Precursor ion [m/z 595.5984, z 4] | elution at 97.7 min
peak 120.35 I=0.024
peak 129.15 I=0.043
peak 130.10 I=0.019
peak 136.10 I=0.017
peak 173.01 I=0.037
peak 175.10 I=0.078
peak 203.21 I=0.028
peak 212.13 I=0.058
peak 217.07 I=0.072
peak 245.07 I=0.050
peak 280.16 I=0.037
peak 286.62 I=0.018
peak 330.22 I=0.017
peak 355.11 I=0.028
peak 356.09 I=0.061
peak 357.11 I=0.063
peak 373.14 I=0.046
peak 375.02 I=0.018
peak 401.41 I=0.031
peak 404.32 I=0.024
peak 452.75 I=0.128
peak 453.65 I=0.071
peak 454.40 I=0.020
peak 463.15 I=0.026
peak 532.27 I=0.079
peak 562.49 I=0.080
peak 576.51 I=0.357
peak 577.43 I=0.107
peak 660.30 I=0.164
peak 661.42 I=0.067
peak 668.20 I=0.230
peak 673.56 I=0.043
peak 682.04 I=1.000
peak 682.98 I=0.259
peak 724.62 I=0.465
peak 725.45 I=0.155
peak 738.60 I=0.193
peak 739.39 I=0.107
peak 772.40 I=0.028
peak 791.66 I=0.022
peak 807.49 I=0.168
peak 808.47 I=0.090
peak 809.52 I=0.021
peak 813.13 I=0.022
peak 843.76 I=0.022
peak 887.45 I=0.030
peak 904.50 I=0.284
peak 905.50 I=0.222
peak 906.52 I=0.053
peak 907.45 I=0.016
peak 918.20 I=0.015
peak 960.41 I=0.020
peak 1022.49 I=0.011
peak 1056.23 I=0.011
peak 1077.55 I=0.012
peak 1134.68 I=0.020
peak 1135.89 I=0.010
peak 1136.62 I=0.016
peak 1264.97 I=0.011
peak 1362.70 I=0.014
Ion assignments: b11++ 682.04 | b9++ 576.51 | y7 904.50 | b12++ 738.60 | y6 807.49 | y5 660.30 | y7++ 452.75 | y6 isotope 808.47 | y4 532.27 | y1 175.10 | y5 isotope 661.42 | a1 129.15 | y3 401.41 | y7-NH3 887.45 | b7++ 463.15 | y6++ 404.32 | b9-NH3 1134.68 | b11 1362.70
Candidate: RLQELRELIPNIPFQMLLR (prob. 0.99)
Modifications: none
Calculated monoisotopic mass: 2378.3620 Da
Precursor mass error: +1.0 ppm
Matched intensity: 51%
Bonds covered: 9 of 18
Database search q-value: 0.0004
Measured neutral mass: 2378.364 Da
Order not fixed by the main ion series: R1-E7, P10-N11

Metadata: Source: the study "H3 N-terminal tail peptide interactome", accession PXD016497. Derived from Xenopus laevis. enzyme=trypsin. Fragmentation was carried out by HCD, with Orbitrap Fusion as the instrument. Fragment masses are of low resolution, good to about 0.5 m/z.